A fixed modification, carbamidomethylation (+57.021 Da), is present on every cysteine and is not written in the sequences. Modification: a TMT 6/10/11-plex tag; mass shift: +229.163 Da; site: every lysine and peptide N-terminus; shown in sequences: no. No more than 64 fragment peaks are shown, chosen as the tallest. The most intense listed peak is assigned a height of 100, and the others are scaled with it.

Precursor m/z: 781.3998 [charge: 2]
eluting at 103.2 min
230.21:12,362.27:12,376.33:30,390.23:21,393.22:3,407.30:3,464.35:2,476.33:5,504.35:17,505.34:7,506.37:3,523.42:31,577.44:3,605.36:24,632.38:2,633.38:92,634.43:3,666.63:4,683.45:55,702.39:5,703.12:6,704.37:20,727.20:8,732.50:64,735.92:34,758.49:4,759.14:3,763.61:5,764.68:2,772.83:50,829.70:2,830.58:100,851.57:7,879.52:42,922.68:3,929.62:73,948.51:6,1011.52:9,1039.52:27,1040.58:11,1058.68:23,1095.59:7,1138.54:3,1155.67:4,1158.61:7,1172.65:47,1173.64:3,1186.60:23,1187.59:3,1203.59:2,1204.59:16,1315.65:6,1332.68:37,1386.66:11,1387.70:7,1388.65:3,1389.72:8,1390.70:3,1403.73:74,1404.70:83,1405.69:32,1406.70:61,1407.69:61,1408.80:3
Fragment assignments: 362.27 a1; 376.33 y1; 390.23 b1; 476.33 a2; 504.35 b2; 523.42 y2; 605.36 a3; 633.38 b3; 634.43 b3 13C; 683.45 y3; 704.37 a4; 732.50 b4; 772.83 precursor-H2O 2+; 830.58 y4; 851.57 a5; 879.52 b5; 929.62 y5; 1011.52 a6; 1039.52 b6; 1040.58 b6 13C; 1058.68 y6; 1155.67 y7-NH3; 1158.61 a7; 1172.65 y7; 1173.64 y7 13C; 1186.60 b7; 1187.59 b7 13C
Potential peptides:
#1 CNEVFCFK (prob. 99%)
Modifications: only the fixed ones | Molecular formula: C64[13C]8H110N14[15N]2O18S2 | Monoisotopic mass: 1560.7835 Da | Intensity explained: 60% | Backbone bonds with an ion: 7 of 7 | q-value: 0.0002 | Protein: E3 ubiquitin-protein ligase ARIH2 (ARIH2, O95376) | Residues: 252-259 | Organism: Homo sapiens | Observed mass: 1560.785 Da

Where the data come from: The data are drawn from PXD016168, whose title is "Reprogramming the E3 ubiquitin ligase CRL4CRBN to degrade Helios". The sample was obtained from Homo sapiens. Sample details: run type: fraction series; strain: Jurkat; material: cells; health: T-cell acute lymphoblastic leukemia cell line; time: 4 hours; tmt channels: vehicle (DMSO) x3, ALV1 1 µM, ALV2 1 µM; fraction: 9. Digest: trypsin. Instrument: Orbitrap Fusion Lumos, CID. Fragment m/z values are accurate only to about 0.5.